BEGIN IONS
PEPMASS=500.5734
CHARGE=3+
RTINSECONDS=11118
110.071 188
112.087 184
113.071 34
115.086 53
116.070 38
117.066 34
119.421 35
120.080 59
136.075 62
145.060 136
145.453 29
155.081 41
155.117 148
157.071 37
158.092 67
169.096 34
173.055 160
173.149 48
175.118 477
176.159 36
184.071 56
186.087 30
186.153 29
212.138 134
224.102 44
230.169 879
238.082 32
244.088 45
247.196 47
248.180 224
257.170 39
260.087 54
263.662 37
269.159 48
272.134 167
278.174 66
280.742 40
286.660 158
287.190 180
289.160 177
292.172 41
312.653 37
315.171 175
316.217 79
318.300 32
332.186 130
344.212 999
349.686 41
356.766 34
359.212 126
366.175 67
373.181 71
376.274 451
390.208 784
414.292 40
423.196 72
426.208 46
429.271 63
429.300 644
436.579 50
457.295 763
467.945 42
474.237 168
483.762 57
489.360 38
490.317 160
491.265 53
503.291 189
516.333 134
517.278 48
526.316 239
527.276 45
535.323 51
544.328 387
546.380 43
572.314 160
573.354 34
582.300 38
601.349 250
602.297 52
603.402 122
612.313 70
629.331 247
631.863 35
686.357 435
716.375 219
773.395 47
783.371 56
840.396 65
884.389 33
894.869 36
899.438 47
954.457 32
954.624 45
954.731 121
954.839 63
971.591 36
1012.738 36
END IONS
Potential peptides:
1) (+229.16)-GGLSGDGGS(+79.97)LTNR 99%
Modified residues: a TMT 6/10/11-plex tag on the N-terminus and phosphorylation on S9 | Elemental formula: C54[13C]4H100N18[15N]O25P | Share of listed intensity explained: 66% | Cleavages seen: 11 of 12 | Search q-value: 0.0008 | Protein match: Uncharacterized protein (CHLRE_12g511300v5, A0A2K3D2J5) | Position in protein: 446-458 | Precursor neutral mass: 1498.698 Da | Stretches of unproven order: G8-S9
Peaks accounted for:
- y1+, 175.12
- y2+, 289.16
- y3+, 390.21
- y4+, 503.29
- b1+, 287.19
- b2+, 344.21
- b3+, 457.30
- b4+, 544.33
- b5+, 601.35
- b6+, 716.38
- b7+, 773.40
- y1-NH3+, 158.09
- y2-NH3+, 272.13
- y3-NH3+, 373.18
- y5-H3PO4+, 572.31
- y5-H3PO4++, 286.66
- y6-H3PO4+, 629.33
- y6-H3PO4++, 315.17
- y7-H3PO4+, 686.36
- b4-H2O+, 526.32
- b9-H3PO4+, 899.44
- a2+, 316.22
- a3+, 429.30
- a4+, 516.33
- a5+, 573.35
- internal SG-CO, 117.07
- internal SG, 145.06
- internal GD, 173.06
- internal SGD, 260.09
- imm R-NH3, 112.09
- whole tag, 230.17

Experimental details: Organism(s): Chlamydomonas reinhardtii. Sample conditions: method: TMT 6-plex, Q Exactive Plus. Digestion: trypsin. Peptides were fragmented with HCD.